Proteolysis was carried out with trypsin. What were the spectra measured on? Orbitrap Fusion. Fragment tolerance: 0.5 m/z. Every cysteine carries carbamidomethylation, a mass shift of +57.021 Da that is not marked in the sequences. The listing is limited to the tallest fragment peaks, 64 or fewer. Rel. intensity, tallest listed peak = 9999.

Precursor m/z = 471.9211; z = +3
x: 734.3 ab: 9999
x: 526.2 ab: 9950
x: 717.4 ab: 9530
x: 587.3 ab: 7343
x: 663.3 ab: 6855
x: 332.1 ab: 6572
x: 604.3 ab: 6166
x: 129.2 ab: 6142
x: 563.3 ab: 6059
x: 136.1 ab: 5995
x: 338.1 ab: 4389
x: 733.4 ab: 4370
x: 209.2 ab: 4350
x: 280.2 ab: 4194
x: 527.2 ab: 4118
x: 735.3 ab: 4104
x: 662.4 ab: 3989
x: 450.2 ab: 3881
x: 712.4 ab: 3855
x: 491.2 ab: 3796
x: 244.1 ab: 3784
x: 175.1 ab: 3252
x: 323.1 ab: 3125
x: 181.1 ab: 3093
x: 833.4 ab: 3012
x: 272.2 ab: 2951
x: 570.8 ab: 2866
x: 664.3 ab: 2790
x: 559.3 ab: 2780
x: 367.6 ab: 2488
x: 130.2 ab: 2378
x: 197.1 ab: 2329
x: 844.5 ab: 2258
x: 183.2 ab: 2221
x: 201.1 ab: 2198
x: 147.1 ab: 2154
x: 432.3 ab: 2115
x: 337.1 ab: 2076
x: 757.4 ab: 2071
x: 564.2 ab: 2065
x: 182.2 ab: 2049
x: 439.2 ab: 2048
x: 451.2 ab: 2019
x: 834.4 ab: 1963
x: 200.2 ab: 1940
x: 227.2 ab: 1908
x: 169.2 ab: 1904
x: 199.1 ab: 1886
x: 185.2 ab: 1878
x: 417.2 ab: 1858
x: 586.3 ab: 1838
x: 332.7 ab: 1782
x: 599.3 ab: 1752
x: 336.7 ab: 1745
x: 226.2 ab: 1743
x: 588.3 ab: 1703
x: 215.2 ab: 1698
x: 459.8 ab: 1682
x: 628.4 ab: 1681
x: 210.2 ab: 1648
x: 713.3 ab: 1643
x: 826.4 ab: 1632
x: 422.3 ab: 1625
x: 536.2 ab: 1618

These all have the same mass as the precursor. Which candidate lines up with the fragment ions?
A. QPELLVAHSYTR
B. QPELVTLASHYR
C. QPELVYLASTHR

A, QPELLVAHSYTR.

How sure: 99%
Peaks accounted for: Imm-Y at 136.1, y1 at 175.1, b2 at 226.2, b3-H2O at 337.1, b3-NH3 at 338.1, y6^2 at 367.6, y7^2 at 417.2, y3 at 439.2, b4-H2O at 450.2, y4 at 526.2, y4 iso1 at 527.2, b5-H2O at 563.3, b5-H2O iso1 at 564.2, y5 at 663.3, y5 iso1 at 664.3, y6 at 734.3, y6 iso1 at 735.3, y7 at 833.4, y7 iso1 at 834.4